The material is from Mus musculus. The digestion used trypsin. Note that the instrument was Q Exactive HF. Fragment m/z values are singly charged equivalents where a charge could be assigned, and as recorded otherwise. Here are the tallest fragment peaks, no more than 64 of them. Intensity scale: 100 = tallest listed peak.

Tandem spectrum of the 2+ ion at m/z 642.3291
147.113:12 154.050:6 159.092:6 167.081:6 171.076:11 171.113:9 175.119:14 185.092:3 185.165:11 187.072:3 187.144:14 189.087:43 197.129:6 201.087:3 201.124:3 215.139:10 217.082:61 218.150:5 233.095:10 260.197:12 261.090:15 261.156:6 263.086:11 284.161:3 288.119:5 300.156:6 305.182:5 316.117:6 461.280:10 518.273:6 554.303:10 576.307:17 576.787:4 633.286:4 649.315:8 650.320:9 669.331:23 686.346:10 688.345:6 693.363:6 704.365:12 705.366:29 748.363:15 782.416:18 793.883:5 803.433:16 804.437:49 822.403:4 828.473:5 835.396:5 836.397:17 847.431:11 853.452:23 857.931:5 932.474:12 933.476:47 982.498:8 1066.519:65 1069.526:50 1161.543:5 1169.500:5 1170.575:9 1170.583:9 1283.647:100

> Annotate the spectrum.
y1 +R	175.12
y4 +ELH	554.30
y5 +D	669.33
y6 +I	782.42
y7 +A	853.45
y8 +E	982.50
y9 +S	1069.53
y10 +T	1170.58
b2 +IT	215.14
y10-18(2+)	576.79
b2-18	197.13
b3-18	284.16
a2	187.14
internal SEA	288.12
internal AID	300.16

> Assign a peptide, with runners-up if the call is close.
1) ITSEAIDELHR (prob. 90%)